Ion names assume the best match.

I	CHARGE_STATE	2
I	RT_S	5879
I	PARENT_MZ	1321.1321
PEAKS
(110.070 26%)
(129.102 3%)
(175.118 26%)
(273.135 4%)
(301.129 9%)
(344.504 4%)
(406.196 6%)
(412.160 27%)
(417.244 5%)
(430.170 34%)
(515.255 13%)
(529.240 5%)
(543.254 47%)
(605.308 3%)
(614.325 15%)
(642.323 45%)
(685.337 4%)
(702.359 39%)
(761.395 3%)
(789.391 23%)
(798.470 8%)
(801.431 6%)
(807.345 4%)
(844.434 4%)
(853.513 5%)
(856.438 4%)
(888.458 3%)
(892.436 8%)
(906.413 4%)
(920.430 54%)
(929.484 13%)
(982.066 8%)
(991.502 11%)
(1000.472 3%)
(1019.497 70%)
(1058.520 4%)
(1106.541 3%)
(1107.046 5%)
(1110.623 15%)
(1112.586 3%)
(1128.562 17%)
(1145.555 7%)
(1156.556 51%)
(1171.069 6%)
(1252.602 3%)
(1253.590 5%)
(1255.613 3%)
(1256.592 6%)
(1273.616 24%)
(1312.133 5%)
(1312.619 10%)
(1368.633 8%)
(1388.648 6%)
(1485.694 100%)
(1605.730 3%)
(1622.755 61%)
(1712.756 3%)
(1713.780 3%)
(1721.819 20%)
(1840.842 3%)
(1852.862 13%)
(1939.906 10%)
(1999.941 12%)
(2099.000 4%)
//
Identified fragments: 175.118 y1 +R, 417.244 y3 +IE, 605.308 y5 +GM, 702.359 y6 +P, 801.431 y7 +V, 929.484 y8 +Q, 1058.520 y9 +E, 1145.555 y10 +S, 1273.616 y11 +Q, 1388.648 y12 +D, 1485.694 y13 +P, 1622.755 y14 +H, 1721.819 y15 +V, 1852.862 y16 +M, 1999.941 y17 +F, 1000.472 y17^2, 2099.000 y18 +V, 1106.541 y19^2 +I, 1171.069 y20^2 +E, 1252.602 y21^2 +Y, 301.129 b2 +HY, 430.170 b3 +E, 543.254 b4 +I, 642.323 b5 +V, 789.391 b6 +F, 920.430 b7 +M, 1019.497 b8 +V, 1156.556 b9 +H, 1368.633 b11 +PD, 1712.756 b14 +QSE, 1840.842 b15 +Q, 1939.906 b16 +V, 685.337 y6-NH3, 1255.613 y11-H2O, 1256.592 y11-NH3, 1605.730 y14-NH3, 412.160 b3-H2O, 273.135 a2, 614.325 a5, 761.395 a6, 892.436 a7, 991.502 a8, 1128.562 a9, 1312.133 precursor-H2O^2, 1312.619 precursor-NH3^2, 406.196 int. YEI, 110.070 Imm-H, 1107.046 y19^2 iso1
Suggested sequence: HYEIVFMVHPDQSEQVPGMIER, firm, 99%
Mods: none
Formula: C117H177N31O35S2
Share of listed intensity explained: 90%
Backbone bonds with an ion: 19 of 21
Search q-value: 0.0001
From protein: Small ribosomal subunit protein bS6 (rpsF, P0A4D1)
Location: 3-24
Observed mass: 2640.250 Da

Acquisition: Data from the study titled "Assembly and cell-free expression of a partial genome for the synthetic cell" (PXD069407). Experimental condition: material: cell-free expression reaction (PURE system); time: 16 h at 37 °C; extract: tryptic digest. The peptides come from proteins digested with trypsin. Spectra were acquired on Q Exactive.